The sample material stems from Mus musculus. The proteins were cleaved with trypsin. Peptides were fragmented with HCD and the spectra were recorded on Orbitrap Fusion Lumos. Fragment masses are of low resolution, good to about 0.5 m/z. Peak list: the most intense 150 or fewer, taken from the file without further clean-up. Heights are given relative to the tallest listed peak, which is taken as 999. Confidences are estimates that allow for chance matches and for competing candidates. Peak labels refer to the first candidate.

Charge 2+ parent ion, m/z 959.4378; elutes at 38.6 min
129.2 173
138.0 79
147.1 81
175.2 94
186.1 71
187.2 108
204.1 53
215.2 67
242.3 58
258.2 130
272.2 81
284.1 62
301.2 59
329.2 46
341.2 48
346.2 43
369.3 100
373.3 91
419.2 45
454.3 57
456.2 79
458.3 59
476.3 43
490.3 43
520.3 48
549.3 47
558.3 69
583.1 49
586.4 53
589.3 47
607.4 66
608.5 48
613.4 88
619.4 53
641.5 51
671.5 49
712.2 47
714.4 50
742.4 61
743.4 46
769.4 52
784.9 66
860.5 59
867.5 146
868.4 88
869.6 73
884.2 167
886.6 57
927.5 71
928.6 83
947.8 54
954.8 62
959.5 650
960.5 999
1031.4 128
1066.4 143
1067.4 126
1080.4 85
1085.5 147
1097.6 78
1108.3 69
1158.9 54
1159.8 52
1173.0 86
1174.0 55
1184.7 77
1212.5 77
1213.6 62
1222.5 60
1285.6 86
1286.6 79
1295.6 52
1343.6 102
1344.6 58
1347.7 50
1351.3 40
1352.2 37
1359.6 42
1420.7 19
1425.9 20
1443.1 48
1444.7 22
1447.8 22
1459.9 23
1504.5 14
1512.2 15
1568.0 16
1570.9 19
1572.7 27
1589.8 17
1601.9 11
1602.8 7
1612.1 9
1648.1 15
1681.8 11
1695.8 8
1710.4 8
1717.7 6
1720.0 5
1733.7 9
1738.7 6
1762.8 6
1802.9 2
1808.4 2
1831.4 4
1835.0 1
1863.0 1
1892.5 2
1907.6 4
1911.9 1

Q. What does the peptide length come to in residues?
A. A total of 17 residues.

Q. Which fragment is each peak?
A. [(867.5, "y8"), (1343.6, "y12"), (369.3, "y3"), (175.2, "y1"), (868.4, "y8 M+1"), (272.2, "y2"), (456.2, "y4"), (1097.6, "y10"), (1212.5, "y11"), (558.3, "b5-NH3"), (1213.6, "y11 M+1"), (458.3, "b4-H2O"), (1344.6, "y12 M+1"), (641.5, "y6"), (549.3, "y10²⁺"), (476.3, "b4"), (1444.7, "b13-H2O"), (1570.9, "y14")]

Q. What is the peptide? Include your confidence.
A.
* M(ox)SLQVMDTEPEGQSPPR	98%

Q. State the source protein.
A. Phospholipid phosphatase-related protein type 4 (Plppr4, Q7TME0), residues 461 to 477.

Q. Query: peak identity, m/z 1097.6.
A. The identity of the m/z 1097.6 peak is y10: the last 10 residues (TEPEGQSPPR), charge 1+.